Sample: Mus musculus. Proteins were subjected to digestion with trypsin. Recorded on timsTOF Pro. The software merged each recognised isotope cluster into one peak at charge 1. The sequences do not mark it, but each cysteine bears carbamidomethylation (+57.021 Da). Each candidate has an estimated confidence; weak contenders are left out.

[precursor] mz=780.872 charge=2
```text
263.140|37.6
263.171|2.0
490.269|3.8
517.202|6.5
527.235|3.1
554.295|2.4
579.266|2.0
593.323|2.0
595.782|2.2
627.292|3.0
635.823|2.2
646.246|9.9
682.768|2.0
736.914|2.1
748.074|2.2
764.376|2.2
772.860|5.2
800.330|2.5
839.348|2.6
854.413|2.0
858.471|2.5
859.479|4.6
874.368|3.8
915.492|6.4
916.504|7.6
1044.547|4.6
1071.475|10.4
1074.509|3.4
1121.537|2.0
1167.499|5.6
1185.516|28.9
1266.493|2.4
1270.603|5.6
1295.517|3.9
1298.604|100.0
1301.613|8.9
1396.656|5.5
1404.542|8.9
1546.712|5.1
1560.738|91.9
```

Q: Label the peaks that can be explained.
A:
* 263.14 = y2
* 490.27 = y4
* 858.47 = y7
* 915.49 = y8
* 1044.55 = y9
* 517.20 = b4
* 646.25 = b5
* 800.33 = b7
* 1071.48 = b9
* 1185.52 = b10
* 1298.60 = b11
* 839.35 = b8-H2O
* 527.24 = b9-H2O++
* 1167.50 = b10-H2O
* 1270.60 = a11
* 1560.74 = p

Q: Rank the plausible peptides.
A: SHYEEGPGK(hib)NLPF (90%)

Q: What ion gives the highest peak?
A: The ion observed at m/z 1298.604 is b11. It represents the first 11 residues (SHYEEGPGKNL), charge 1+.

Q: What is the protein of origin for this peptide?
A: Cytochrome c oxidase subunit 7C, mitochondrial (Cox7c, P17665), residues 17 to 29.

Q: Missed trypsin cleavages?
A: None.

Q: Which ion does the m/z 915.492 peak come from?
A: m/z 915.492 represents y8, namely the last 8 residues (GPGKNLPF), charge 1+.